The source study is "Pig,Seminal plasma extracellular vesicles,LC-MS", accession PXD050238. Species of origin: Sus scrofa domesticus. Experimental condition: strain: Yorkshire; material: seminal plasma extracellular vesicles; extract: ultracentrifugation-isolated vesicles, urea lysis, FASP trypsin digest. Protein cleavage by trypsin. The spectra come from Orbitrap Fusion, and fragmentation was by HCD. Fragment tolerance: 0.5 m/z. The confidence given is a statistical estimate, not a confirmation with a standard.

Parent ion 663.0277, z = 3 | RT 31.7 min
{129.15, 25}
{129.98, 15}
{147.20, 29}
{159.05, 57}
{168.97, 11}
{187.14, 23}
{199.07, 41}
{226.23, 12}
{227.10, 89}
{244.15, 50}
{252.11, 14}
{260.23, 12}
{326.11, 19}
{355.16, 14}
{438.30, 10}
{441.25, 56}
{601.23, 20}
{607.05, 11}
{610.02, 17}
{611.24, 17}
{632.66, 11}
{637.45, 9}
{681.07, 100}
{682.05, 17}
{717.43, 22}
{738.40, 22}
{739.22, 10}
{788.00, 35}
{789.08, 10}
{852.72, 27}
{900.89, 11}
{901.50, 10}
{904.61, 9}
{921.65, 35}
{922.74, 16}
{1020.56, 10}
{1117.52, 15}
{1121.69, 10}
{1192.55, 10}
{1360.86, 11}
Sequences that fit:
1. SVPEVDPAATVPRPQAQPK - almost certain
Chemical formula: C87H143N25O28
Calculated monoisotopic mass: 1986.0534 Da
Bond coverage: 12 of 18
Measured neutral mass: 1986.061 Da
Stretches of unproven order: S1-V2, P12-Q17
Interpreted peaks: 129.15 y1-H2O | 147.20 y1 | 159.05 a2 | 187.14 b2 | 226.23 y2-H2O | 227.10 y2-NH3 | 244.15 y2 | 355.16 y3-NH3 | 601.23 y17³⁺ | 632.66 y12²⁺ | 681.07 y13²⁺ | 738.40 y14²⁺ | 788.00 y15²⁺ | 852.72 y16²⁺ | 900.89 y17²⁺ | 904.61 y8-NH3 | 921.65 y8 | 922.74 y8 isotope | 1020.56 y9 | 1121.69 y10 | 1192.55 y11 | 1360.86 y13